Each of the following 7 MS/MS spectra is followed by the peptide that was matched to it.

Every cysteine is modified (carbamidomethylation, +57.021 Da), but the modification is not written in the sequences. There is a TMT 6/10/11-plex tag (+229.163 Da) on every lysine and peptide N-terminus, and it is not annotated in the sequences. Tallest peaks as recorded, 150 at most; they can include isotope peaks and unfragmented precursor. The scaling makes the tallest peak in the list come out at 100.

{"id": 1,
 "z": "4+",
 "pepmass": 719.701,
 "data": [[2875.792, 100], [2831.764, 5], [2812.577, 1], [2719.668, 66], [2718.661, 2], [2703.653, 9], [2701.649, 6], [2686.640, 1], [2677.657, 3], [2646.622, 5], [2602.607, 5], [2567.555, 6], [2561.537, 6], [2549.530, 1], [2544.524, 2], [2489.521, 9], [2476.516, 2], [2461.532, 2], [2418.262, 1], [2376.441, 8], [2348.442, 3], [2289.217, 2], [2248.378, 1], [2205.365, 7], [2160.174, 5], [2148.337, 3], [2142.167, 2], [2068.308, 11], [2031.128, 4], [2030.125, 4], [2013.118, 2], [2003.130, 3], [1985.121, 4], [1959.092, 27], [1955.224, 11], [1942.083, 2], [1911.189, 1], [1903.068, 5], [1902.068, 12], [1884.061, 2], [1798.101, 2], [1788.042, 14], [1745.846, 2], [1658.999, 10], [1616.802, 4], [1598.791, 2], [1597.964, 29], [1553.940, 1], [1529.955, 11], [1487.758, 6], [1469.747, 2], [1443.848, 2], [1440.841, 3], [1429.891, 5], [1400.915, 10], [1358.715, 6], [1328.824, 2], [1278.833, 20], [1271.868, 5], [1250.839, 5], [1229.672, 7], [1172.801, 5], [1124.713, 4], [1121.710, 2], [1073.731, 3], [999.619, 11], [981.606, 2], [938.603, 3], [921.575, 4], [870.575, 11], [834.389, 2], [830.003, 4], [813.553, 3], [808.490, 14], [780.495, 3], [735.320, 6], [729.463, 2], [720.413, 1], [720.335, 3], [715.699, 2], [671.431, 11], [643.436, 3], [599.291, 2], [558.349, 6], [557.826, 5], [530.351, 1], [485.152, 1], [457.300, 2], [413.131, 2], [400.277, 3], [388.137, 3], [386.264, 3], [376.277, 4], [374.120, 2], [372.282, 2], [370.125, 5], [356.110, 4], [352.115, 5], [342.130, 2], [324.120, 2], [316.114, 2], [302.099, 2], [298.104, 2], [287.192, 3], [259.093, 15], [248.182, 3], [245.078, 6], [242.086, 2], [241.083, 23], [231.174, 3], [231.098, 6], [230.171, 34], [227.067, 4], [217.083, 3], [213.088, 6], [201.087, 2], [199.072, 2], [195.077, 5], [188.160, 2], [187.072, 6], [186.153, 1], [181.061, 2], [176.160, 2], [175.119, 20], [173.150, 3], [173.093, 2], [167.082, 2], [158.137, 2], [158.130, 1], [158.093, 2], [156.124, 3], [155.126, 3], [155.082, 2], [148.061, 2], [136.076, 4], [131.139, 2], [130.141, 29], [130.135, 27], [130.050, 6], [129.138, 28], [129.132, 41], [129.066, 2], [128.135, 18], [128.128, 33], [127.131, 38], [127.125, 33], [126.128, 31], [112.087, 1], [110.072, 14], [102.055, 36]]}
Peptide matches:
1. GIGTLHLKPTANQKTQLLVR (99%)
Organism: Homo sapiens | Neutral mass: 2874.775 Da
Explained peaks:
m/z 110.072: imm H
m/z 112.087: imm R-NH3
m/z 126.128: tag reporter
m/z 127.125: tag reporter
m/z 127.131: tag reporter
m/z 128.128: tag reporter
m/z 128.135: tag reporter
m/z 129.132: tag reporter
m/z 129.138: tag reporter
m/z 130.135: tag reporter
m/z 130.141: tag reporter
m/z 131.139: tag reporter
m/z 158.093: y1-NH3
m/z 175.119: y1
m/z 230.171: tag ion
m/z 231.174: tag ion M+1
m/z 287.192: b1
m/z 372.282: a2
m/z 400.277: b2
m/z 457.300: b3
m/z 530.351: a4
m/z 558.349: b4
m/z 643.436: a5
m/z 671.431: b5
m/z 729.463: y6
m/z 780.495: a6
m/z 808.490: b6
m/z 921.575: b7
m/z 1250.839: a8
m/z 1278.833: b8
m/z 1328.824: y9
m/z 1529.955: b11-H2O
m/z 1597.964: y12
m/z 1955.224: y13
m/z 2068.308: y14
m/z 2205.365: y15
m/z 2248.378: b15
m/z 2348.442: a16
m/z 2376.441: b16
m/z 2461.532: a17
m/z 2476.516: y18
m/z 2489.521: b17
m/z 2602.607: b18
m/z 2875.792: prec

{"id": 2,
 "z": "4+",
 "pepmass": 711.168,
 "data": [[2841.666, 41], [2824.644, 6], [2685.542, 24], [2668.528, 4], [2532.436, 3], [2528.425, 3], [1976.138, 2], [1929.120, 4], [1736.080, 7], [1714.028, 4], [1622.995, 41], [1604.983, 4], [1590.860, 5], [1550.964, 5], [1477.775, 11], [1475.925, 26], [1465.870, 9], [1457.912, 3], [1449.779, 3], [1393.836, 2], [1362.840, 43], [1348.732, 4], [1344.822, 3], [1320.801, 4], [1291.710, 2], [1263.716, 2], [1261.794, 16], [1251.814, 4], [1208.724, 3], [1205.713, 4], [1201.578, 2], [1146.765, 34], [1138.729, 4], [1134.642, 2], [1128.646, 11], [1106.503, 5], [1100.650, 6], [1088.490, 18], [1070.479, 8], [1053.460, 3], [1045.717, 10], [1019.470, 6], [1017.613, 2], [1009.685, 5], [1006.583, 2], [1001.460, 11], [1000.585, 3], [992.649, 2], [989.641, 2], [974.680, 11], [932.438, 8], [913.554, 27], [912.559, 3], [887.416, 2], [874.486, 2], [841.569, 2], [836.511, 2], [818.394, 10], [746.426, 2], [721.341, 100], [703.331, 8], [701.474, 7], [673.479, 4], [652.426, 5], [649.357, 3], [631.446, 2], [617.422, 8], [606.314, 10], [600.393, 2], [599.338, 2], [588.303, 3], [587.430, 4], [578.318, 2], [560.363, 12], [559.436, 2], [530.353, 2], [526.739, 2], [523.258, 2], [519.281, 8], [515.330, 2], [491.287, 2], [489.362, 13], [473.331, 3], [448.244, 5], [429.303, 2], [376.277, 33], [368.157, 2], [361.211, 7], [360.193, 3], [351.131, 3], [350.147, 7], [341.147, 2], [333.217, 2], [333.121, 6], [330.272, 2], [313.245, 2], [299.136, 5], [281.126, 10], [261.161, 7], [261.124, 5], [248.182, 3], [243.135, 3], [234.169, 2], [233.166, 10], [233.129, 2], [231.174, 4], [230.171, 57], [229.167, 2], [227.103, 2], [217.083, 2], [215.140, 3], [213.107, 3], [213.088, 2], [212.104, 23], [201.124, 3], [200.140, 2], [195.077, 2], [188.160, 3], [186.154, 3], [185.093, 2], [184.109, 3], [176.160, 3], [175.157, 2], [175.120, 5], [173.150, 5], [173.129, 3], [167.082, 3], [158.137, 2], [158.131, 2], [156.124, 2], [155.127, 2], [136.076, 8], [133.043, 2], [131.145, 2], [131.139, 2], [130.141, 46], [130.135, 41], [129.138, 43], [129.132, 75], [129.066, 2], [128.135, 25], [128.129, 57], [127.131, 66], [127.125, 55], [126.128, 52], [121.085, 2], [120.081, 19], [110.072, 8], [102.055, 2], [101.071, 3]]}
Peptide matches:
1. KNPDSQYGELIEKYIK (99%)
Organism: Homo sapiens | Neutral mass: 2840.643 Da
Explained peaks:
m/z 101.071: imm Q
m/z 102.055: imm E
m/z 126.128: tag reporter
m/z 127.125: tag reporter
m/z 127.131: tag reporter
m/z 128.129: tag reporter
m/z 128.135: tag reporter
m/z 129.132: tag reporter
m/z 129.138: tag reporter
m/z 130.135: tag reporter
m/z 130.141: tag reporter
m/z 131.139: tag reporter
m/z 131.145: tag reporter
m/z 136.076: imm Y
m/z 230.171: tag ion
m/z 231.174: tag ion M+1
m/z 376.277: y1
m/z 489.362: y2
m/z 559.436: a1
m/z 587.430: b1
m/z 600.393: int. IEK
m/z 652.426: y3
m/z 673.479: a2
m/z 701.474: b2
m/z 913.554: b4
m/z 992.649: y4-NH3
m/z 1000.585: b5
m/z 1009.685: y4
m/z 1100.650: a6
m/z 1128.646: b6
m/z 1138.729: y5
m/z 1251.814: y6
m/z 1263.716: a7
m/z 1291.710: b7
m/z 1348.732: b8
m/z 1449.779: a9
m/z 1475.925: y8-H2O
m/z 1477.775: b9
m/z 1550.964: y9
m/z 1590.860: b10
m/z 1714.028: y10
m/z 1929.120: y12
m/z 2841.666: prec

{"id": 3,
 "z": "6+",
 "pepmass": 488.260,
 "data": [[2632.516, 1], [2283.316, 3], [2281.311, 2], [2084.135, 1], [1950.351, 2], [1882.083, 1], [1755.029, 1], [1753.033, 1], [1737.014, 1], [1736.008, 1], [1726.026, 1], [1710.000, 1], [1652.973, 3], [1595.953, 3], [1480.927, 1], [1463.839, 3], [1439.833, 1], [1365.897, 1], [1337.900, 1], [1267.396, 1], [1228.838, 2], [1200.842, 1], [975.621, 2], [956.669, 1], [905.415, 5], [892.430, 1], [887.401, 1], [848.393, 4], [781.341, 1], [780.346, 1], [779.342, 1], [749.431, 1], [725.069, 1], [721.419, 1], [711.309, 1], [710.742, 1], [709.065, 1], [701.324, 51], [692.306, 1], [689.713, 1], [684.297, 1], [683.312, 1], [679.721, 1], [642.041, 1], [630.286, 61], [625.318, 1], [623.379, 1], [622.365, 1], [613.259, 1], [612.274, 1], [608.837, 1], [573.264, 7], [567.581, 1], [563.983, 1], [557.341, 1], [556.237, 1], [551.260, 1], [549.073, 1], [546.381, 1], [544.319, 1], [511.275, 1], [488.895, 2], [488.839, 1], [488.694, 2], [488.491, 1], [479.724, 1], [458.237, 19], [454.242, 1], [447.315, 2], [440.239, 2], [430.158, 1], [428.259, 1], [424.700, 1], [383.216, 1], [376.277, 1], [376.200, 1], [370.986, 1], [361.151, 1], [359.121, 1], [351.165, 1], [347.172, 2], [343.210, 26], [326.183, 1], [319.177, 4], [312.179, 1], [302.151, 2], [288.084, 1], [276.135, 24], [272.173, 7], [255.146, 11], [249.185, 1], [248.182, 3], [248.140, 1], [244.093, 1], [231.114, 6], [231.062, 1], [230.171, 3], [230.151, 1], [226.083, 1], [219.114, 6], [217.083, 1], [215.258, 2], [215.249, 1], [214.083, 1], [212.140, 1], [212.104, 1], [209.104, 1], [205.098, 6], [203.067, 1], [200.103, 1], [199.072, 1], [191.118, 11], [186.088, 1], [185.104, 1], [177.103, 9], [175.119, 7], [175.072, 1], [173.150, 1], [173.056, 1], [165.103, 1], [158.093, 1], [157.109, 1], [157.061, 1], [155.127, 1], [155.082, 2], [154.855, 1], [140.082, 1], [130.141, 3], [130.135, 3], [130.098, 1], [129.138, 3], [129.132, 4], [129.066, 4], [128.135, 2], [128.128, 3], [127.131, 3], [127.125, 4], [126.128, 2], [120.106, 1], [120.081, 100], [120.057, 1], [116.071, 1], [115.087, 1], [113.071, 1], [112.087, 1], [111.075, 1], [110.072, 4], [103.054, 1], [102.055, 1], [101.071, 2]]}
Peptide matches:
1. LKGNKHDDGTQSDSENAGAHR (90%)
Organism: Homo sapiens | Neutral mass: 2923.516 Da
Explained peaks:
m/z 101.071: imm Q
m/z 102.055: imm E
m/z 110.072: imm H
m/z 111.075: imm H M+1
m/z 112.087: imm R-NH3
m/z 126.128: tag reporter
m/z 127.125: tag reporter
m/z 127.131: tag reporter
m/z 128.128: tag reporter
m/z 128.135: tag reporter
m/z 129.132: tag reporter
m/z 129.138: tag reporter
m/z 130.135: tag reporter
m/z 130.141: tag reporter
m/z 157.109: y1-H2O
m/z 158.093: y1-NH3
m/z 175.119: y1
m/z 230.171: tag ion
m/z 312.179: y2
m/z 383.216: y3
m/z 440.239: y4
m/z 511.275: y5
m/z 625.318: y6
m/z 1200.842: a5
m/z 1228.838: b5
m/z 1337.900: a6
m/z 1365.897: b6
m/z 1480.927: b7
m/z 1595.953: b8
m/z 1652.973: b9
m/z 1736.008: b10-H2O
m/z 1737.014: b10-H2O M+1
m/z 1882.083: b11
m/z 2084.135: b13

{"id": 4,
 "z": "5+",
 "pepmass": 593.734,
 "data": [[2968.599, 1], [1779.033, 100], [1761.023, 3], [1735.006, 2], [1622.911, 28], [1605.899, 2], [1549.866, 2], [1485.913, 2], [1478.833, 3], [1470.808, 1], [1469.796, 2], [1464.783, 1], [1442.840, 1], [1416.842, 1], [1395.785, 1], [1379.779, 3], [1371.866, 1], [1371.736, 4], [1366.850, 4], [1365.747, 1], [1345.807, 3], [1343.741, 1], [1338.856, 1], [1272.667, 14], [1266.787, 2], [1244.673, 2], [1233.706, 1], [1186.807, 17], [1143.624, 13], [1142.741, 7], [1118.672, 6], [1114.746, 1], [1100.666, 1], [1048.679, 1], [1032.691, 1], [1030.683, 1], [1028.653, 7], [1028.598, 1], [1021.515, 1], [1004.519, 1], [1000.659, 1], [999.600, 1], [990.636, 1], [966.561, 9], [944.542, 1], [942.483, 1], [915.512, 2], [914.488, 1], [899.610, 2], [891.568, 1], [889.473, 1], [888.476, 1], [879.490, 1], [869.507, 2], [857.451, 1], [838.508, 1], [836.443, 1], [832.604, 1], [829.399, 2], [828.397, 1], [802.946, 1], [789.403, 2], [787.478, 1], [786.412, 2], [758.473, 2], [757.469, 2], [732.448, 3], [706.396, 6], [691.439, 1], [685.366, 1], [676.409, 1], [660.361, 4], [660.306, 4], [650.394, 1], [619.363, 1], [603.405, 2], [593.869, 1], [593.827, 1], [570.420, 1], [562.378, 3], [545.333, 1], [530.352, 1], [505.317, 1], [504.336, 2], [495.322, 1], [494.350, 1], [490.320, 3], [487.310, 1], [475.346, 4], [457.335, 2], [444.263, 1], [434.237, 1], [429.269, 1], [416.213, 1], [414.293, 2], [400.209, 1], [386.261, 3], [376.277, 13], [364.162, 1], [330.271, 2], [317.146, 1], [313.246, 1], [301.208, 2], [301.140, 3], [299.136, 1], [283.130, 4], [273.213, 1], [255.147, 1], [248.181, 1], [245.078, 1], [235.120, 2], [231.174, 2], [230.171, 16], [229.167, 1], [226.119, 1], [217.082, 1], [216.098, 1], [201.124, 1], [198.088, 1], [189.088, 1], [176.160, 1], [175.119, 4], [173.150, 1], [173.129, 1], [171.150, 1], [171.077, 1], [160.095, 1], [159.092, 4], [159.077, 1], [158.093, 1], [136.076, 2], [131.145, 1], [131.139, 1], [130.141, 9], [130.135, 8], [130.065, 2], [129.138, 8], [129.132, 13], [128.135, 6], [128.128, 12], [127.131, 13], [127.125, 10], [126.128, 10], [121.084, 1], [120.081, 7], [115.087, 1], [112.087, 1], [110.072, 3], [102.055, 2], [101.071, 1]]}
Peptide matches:
1. RIEESAIDEVVVTNTIPHEVQK (99%)
Organism: Homo sapiens | Neutral mass: 2963.634 Da
Explained peaks:
m/z 101.071: imm Q
m/z 102.055: imm E
m/z 110.072: imm H
m/z 112.087: imm R-NH3
m/z 126.128: tag reporter
m/z 127.125: tag reporter
m/z 127.131: tag reporter
m/z 128.128: tag reporter
m/z 128.135: tag reporter
m/z 129.132: tag reporter
m/z 129.138: tag reporter
m/z 130.135: tag reporter
m/z 130.141: tag reporter
m/z 131.139: tag reporter
m/z 131.145: tag reporter
m/z 230.171: tag ion
m/z 231.174: tag ion M+1
m/z 376.277: y1
m/z 487.310: y2-NH3
m/z 504.336: y2
m/z 603.405: y3
m/z 732.448: y4
m/z 869.507: y5
m/z 915.512: b6
m/z 966.561: y6
m/z 1028.598: b7
m/z 1143.624: b8
m/z 1244.673: a9
m/z 1272.667: b9
m/z 1343.741: a10
m/z 1371.736: b10
m/z 1395.785: y10

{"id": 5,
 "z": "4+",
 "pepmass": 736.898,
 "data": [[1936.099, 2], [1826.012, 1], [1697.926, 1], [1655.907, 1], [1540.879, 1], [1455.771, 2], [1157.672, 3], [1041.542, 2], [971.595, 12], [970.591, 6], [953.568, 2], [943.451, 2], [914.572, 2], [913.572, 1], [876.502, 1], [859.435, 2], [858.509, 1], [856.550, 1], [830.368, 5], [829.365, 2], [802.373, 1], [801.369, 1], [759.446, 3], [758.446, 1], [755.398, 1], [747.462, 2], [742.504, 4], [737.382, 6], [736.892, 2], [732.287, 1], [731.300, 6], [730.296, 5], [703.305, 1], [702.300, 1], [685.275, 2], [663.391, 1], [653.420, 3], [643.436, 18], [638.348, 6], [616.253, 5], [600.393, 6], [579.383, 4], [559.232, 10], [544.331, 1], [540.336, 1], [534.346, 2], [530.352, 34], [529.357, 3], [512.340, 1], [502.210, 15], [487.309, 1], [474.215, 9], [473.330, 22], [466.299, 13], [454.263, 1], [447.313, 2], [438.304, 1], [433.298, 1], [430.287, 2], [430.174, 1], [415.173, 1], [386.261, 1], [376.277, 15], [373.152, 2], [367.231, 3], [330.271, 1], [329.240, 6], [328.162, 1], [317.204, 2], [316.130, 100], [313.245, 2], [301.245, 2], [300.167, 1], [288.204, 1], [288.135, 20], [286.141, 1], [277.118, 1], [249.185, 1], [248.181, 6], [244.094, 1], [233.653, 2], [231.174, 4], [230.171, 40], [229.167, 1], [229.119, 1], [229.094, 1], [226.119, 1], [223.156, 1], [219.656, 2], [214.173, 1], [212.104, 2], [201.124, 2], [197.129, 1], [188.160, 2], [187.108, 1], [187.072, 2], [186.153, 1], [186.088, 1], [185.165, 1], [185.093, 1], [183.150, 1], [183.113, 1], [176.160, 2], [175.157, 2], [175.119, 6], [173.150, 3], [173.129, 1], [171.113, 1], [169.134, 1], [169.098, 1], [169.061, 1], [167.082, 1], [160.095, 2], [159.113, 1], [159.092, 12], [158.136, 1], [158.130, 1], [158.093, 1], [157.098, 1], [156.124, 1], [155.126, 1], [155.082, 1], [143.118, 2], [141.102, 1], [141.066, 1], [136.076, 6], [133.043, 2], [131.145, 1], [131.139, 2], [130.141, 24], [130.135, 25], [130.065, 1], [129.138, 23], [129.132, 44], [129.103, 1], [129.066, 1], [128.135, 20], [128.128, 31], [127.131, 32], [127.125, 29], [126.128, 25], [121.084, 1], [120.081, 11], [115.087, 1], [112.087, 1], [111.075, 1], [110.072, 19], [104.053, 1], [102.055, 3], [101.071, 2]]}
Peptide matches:
1. SLVAFEGEGQFEKLCQESAK (90%)
Organism: Homo sapiens | Neutral mass: 2943.563 Da
Explained peaks:
m/z 101.071: imm Q
m/z 102.055: imm E
m/z 120.081: imm F
m/z 121.084: imm F M+1
m/z 126.128: tag reporter
m/z 127.125: tag reporter
m/z 127.131: tag reporter
m/z 128.128: tag reporter
m/z 128.135: tag reporter
m/z 129.132: tag reporter
m/z 129.138: tag reporter
m/z 130.135: tag reporter
m/z 130.141: tag reporter
m/z 131.139: tag reporter
m/z 131.145: tag reporter
m/z 133.043: imm C(cam)
m/z 230.171: tag ion
m/z 231.174: tag ion M+1
m/z 317.204: b1
m/z 376.277: y1
m/z 430.287: b2
m/z 447.313: y2
m/z 529.357: b3
m/z 534.346: y3
m/z 600.393: b4
m/z 663.391: y4
m/z 747.462: b5
m/z 876.502: b6
m/z 1697.926: y10

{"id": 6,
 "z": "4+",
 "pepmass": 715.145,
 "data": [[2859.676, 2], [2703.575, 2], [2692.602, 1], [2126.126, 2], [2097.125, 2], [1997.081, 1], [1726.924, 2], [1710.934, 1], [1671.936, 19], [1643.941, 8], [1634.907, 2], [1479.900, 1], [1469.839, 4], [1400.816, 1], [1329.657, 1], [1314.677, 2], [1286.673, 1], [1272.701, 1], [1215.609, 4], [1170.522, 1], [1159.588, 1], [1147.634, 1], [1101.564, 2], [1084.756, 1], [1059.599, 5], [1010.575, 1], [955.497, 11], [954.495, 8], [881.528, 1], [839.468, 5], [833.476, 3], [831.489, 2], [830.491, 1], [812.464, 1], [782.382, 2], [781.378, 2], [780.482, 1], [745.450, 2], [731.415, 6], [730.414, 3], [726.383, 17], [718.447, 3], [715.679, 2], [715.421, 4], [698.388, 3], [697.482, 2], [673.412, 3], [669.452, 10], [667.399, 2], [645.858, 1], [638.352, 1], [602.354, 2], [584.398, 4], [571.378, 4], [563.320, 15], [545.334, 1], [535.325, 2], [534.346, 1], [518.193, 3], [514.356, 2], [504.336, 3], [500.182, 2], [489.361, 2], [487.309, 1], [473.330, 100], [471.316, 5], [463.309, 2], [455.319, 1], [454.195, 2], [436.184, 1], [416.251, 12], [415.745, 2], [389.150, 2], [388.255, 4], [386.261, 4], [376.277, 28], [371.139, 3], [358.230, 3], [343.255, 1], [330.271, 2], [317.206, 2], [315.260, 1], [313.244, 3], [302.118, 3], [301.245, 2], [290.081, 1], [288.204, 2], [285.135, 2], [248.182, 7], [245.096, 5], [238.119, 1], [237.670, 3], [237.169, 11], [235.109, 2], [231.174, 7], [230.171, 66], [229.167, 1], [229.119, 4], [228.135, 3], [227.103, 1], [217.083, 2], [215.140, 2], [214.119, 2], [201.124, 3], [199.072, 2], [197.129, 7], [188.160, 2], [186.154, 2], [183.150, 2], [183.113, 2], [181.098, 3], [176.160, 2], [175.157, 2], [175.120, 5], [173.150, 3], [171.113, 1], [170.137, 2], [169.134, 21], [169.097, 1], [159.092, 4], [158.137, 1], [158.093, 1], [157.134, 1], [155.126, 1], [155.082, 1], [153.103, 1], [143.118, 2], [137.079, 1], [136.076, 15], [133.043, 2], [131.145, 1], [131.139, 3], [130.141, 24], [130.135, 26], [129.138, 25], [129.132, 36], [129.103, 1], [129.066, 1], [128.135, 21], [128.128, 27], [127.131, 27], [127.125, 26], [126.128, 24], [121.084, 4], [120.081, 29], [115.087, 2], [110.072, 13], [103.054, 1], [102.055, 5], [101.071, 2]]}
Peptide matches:
1. WFYIDFGGVKPM(ox)GSEPVPK (99%)
Organism: Homo sapiens | Neutral mass: 2856.551 Da
Explained peaks:
m/z 102.055: imm E
m/z 120.081: imm F
m/z 121.084: imm F M+1
m/z 126.128: tag reporter
m/z 127.125: tag reporter
m/z 127.131: tag reporter
m/z 128.128: tag reporter
m/z 128.135: tag reporter
m/z 129.132: tag reporter
m/z 129.138: tag reporter
m/z 130.135: tag reporter
m/z 130.141: tag reporter
m/z 131.139: tag reporter
m/z 131.145: tag reporter
m/z 136.076: imm Y
m/z 137.079: imm Y M+1
m/z 159.092: imm W
m/z 169.134: int. PV-CO
m/z 170.137: int. PV-CO M+1
m/z 197.129: int. PV
m/z 199.072: int. SE-H2O
m/z 201.124: int. ID-CO
m/z 214.119: int. GGV
m/z 217.083: int. SE
m/z 227.103: int. EP
m/z 229.119: int. ID
m/z 230.171: tag ion
m/z 231.174: tag ion M+1
m/z 237.169: y2++
m/z 237.670: y2++ M+1
m/z 245.096: int. PM(ox)
m/z 302.118: int. PM(ox)G
m/z 376.277: y1
m/z 388.255: a1
m/z 389.150: int. PM(ox)GS
m/z 416.251: b1
m/z 455.319: y2-H2O
m/z 473.330: y2
m/z 514.356: int. GVK
m/z 518.193: int. PM(ox)GSE
m/z 535.325: a2
m/z 563.320: b2
m/z 571.378: int. GGVK
m/z 602.354: int. KPM(ox)
m/z 669.452: y4
m/z 698.388: a3
m/z 726.383: b3
m/z 780.482: y5-H2O
m/z 839.468: b4
m/z 954.495: b5
m/z 1101.564: b6
m/z 1215.609: b8
m/z 1286.673: a9
m/z 1314.677: b9
m/z 1479.900: y10-CH4SO
m/z 1643.941: a10
m/z 1671.936: b10

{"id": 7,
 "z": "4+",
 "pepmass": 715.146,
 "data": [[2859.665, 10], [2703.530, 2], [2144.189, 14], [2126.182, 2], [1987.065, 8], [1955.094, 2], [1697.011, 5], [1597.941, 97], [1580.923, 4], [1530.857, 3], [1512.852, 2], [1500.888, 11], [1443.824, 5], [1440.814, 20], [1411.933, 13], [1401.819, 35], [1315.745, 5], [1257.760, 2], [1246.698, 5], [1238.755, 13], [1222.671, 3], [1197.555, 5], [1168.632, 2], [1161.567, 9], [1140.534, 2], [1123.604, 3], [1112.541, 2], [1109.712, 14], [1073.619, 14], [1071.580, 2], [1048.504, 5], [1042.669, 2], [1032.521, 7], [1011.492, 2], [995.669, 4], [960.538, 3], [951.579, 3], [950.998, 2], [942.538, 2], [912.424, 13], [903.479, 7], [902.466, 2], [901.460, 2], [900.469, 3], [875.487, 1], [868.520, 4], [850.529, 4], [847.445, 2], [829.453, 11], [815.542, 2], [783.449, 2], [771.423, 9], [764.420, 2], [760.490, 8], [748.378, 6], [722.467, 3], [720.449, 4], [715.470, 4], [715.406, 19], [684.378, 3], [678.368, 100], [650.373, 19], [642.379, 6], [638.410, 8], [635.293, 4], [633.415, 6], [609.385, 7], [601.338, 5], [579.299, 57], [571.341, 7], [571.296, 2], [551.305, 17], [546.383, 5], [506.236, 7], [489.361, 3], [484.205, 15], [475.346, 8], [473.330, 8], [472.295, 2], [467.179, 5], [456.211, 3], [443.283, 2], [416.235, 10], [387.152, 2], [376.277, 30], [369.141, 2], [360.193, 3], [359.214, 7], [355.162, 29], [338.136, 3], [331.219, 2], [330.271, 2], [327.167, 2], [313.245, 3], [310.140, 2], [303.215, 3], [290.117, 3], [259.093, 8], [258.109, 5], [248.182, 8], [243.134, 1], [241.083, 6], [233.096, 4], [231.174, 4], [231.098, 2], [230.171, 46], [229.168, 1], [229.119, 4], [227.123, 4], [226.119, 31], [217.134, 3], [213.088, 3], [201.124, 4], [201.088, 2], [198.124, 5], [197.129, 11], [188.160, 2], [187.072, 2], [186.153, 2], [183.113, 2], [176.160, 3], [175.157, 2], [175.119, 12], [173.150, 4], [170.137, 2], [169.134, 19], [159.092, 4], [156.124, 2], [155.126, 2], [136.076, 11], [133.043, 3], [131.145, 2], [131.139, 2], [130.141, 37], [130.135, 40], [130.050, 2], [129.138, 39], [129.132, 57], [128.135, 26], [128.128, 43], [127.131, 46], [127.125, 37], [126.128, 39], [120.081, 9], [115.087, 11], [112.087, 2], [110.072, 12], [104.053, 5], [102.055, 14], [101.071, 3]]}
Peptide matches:
1. EGYVPQEEVPVYENKYVK (99%)
Organism: Homo sapiens | Neutral mass: 2856.555 Da
Explained peaks:
m/z 101.071: imm Q
m/z 102.055: imm E
m/z 126.128: tag reporter
m/z 127.125: tag reporter
m/z 127.131: tag reporter
m/z 128.128: tag reporter
m/z 128.135: tag reporter
m/z 129.132: tag reporter
m/z 129.138: tag reporter
m/z 130.135: tag reporter
m/z 130.141: tag reporter
m/z 131.139: tag reporter
m/z 131.145: tag reporter
m/z 136.076: imm Y
m/z 169.134: int. VP-CO
m/z 170.137: int. VP-CO M+1
m/z 197.129: int. VP
m/z 198.124: int. PQ-CO
m/z 201.124: int. EV-CO
m/z 226.119: int. PQ
m/z 227.123: int. PQ M+1
m/z 229.119: int. EV
m/z 230.171: tag ion
m/z 231.098: int. EE-CO
m/z 231.174: tag ion M+1
m/z 241.083: int. EE-H2O
m/z 258.109: int. QE
m/z 259.093: int. EE
m/z 331.219: a1
m/z 355.162: int. PQE
m/z 359.214: b1
m/z 360.193: int. YVP
m/z 369.141: int. QEE-H2O
m/z 376.277: y1
m/z 387.152: int. QEE
m/z 416.235: b2
m/z 475.346: y2
m/z 484.205: int. PQEE
m/z 551.305: a3
m/z 579.299: b3
m/z 638.410: y3
m/z 650.373: a4
m/z 678.368: b4
m/z 764.420: int. YENK
m/z 875.487: a6
m/z 903.479: b6
m/z 960.538: int. PVYENK
m/z 995.669: y4
m/z 1032.521: b7
m/z 1109.712: y5
m/z 1161.567: b8
m/z 1238.755: y6
m/z 1401.819: y7
m/z 1500.888: y8
m/z 1580.923: y9-NH3
m/z 1597.941: y9
m/z 1697.011: y10
m/z 1955.094: y12

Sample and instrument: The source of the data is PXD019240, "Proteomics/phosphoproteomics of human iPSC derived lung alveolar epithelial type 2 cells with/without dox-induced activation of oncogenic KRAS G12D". Source species: Homo sapiens. Proteins were proteolysed with trypsin. These spectra were measured on Q Exactive HF-X. Processing: isotope clusters collapsed and converted to charge 1; other peaks left as measured.